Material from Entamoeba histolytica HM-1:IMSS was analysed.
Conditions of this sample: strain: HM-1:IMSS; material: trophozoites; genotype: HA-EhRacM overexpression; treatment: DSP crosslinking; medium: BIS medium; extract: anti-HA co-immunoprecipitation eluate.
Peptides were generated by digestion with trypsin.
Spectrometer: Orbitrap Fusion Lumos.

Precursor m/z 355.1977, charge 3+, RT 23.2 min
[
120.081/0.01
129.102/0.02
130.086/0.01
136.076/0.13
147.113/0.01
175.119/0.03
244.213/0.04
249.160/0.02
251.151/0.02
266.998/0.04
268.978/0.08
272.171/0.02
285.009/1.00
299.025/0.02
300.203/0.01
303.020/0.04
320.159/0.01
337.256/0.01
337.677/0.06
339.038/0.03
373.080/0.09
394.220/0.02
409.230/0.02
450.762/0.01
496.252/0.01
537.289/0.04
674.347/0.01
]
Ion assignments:
136.076 → imm Y
337.677 → y5²⁺
537.289 → y4
175.119 → y1
409.230 → y3
249.160 → a2
272.171 → y2
394.220 → y6²⁺
674.347 → y5
450.762 → y7²⁺
Top hit: YLLHQHPR (confident, 99%)
Molecular formula: C49H74N16O11; Monoisotopic mass: 1062.5723 Da; Error: -1.0 ppm; Matched intensity: 20%; Bonds covered: 7 of 7; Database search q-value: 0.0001; Protein match: Importin beta family protein 3 (EHI_098340, C4LXB7); Measured neutral mass: 1062.571 Da; Order not fixed by the main ion series: none